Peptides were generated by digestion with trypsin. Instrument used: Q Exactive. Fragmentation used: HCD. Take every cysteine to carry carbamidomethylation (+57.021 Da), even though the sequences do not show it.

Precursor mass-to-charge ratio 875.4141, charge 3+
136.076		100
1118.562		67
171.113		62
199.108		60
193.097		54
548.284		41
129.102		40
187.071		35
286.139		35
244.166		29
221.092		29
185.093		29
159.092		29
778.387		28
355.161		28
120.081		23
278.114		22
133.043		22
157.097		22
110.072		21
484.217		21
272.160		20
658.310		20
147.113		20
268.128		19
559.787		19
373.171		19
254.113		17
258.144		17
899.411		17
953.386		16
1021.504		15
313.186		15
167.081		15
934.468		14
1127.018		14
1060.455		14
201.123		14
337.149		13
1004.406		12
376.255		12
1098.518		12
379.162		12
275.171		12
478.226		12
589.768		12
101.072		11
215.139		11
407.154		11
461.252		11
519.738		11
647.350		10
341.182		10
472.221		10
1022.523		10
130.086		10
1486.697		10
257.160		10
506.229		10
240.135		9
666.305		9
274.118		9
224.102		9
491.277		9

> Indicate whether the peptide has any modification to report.
No, none to report.

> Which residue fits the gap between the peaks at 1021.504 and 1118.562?
A gap of 97.058 fits proline (P), residue mass 97.053.

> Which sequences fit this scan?
1. TPSSPVTCHATGFYPSGVMVSWQK, probability 99%

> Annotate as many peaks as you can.
imm. Q	101.072
imm. H	110.072
imm. F	120.081
y1-H2O	129.102
y1-NH3	130.086
imm. C(cam)	133.043
imm. Y	136.076
y1	147.113
int(GV)	157.097
imm. W	159.092
int(PS-H2O)	167.081
a2	171.113
int(PS)	185.093
b2	199.108
int(VT)	201.123
y2-H2O	257.160
a3	258.144
b3-H2O	268.128
int(SW)	274.118
y2	275.171
b3	286.139
int(PSGV)	341.182
b4-H2O	355.161
b4	373.171
y3	461.252
int(PSGVM)	472.221
b9^2	484.217
b10^2	519.738
y4	548.284
y10^2	559.787
b12-H2O^2	589.768
y5	647.350
int(PVTCHA)	666.305
y6	778.387
y8	934.468
y9	1021.504
y10	1118.562
Looks chimeric with: GYGEVLTTCCGEAEAQTCFDTKK, 3+, precursor 875.71. Ions: b2 221.092, b3 278.114, y3 376.255, b4 407.154, y9 1098.518